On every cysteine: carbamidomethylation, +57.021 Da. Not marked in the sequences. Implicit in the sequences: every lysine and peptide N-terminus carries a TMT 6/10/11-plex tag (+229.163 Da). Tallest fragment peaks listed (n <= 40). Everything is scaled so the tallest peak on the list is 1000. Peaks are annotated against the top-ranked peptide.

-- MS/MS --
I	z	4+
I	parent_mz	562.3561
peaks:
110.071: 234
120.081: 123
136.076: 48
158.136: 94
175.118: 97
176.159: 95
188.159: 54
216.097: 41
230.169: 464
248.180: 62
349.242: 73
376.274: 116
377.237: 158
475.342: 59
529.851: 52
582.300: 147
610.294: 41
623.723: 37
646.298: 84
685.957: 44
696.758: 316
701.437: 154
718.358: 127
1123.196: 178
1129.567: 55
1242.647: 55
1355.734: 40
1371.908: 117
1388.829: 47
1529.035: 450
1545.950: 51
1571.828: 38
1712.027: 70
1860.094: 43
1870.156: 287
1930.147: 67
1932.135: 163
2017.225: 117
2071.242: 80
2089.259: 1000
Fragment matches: 230.17 whole tag; 1529.04 y7; 1870.16 y10; 377.24 b1; 701.44 y4; 718.36 b4; 120.08 Imm-F; 376.27 y1; 349.24 a1; 475.34 y2; 529.85 y5++; 1545.95 b7
Sequences that fit:
1. FPEDLKKPEVK | confident, 99%
Mods: only the fixed ones
Elemental formula: C94[13C]16H180N18[15N]4O26
Precursor mass error: +4.3 ppm
Intensity explained: 38%
Backbone bonds with an ion: 6 of 10
Stretches of unproven order: P2-D4, L5-K6, P8-E9

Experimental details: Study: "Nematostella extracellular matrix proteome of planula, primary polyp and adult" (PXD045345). Sample organism: Nematostella vectensis. Sample details: material: decellularized mesoglea (extracellular matrix). Digestion protease: trypsin. The mass spectrometer used for acquisition was Q Exactive.